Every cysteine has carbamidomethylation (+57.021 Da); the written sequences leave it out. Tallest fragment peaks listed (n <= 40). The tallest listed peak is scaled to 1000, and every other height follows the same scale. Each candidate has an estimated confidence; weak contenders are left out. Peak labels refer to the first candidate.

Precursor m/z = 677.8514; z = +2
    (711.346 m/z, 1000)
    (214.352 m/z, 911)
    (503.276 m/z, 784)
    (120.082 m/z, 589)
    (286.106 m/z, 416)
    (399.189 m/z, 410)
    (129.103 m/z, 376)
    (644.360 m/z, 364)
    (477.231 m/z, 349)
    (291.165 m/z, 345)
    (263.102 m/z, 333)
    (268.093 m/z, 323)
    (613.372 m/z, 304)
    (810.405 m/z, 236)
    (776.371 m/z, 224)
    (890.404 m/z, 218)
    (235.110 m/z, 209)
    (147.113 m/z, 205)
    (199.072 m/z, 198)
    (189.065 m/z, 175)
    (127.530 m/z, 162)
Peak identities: {"147.113": "y1 +K", "291.165": "y3 +SG", "477.231": "y5 +GE", "711.346": "y7 +PH", "810.405": "y8 +V", "644.360": "b6", "129.103": "y1-H2O", "199.072": "b2-H2O", "286.106": "b3-H2O", "399.189": "b4-H2O"}
Assignment: DTSLKVPHGESGK (confidence 0.90)
Modifications: none
Calculated mass: 1353.6888 Da
Precursor error: -0.4 ppm
Matched intensity: 48%
Bond coverage: 5 of 12
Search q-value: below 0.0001
Source protein: DNA-directed RNA polymerase subunit beta (rpoB, P9WGY9)
Location: 834-846
Neutral mass: 1353.688 Da
Stretches of unproven order: D1-K5, P7-H8, G9-E10, S11-G12

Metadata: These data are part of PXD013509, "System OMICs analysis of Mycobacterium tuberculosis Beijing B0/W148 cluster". Sample organism: Mycobacterium tuberculosis. Recorded for this sample: material: cells; medium: Middlebrook 7H9 with OADC; extract: whole-cell lysate, in-gel trypsin digest. Digested with trypsin. MS used: Q Exactive.